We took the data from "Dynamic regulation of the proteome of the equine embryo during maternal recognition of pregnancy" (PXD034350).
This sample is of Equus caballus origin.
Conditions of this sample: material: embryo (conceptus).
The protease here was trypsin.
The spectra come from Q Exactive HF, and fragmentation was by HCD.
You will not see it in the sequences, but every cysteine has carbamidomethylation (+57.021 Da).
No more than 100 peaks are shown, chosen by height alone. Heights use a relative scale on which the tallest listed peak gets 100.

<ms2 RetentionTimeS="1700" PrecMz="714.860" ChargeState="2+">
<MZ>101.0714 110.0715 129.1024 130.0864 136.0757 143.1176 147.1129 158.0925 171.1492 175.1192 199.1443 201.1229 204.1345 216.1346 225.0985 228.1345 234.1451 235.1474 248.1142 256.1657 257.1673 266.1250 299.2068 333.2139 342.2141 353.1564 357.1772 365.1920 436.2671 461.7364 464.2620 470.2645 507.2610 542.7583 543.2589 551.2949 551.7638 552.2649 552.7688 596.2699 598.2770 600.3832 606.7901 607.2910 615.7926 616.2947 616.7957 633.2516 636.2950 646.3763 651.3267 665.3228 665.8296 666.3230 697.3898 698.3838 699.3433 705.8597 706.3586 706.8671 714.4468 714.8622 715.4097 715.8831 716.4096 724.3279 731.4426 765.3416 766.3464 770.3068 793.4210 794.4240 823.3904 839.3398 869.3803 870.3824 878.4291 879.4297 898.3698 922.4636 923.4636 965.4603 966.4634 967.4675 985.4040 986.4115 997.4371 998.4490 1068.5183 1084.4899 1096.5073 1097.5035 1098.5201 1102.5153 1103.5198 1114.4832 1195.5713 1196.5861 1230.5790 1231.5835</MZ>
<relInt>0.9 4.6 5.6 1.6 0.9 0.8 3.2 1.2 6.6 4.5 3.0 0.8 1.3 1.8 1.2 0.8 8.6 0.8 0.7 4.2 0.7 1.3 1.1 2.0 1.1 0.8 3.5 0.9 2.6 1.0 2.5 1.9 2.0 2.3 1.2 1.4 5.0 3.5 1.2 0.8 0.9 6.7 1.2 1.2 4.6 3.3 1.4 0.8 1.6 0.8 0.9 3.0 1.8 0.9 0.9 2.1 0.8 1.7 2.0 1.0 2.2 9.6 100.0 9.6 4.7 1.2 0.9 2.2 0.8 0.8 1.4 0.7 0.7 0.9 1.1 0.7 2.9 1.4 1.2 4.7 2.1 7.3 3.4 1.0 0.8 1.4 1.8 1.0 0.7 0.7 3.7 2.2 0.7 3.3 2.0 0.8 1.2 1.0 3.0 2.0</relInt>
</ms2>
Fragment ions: no assignments
Rank 1: no confident match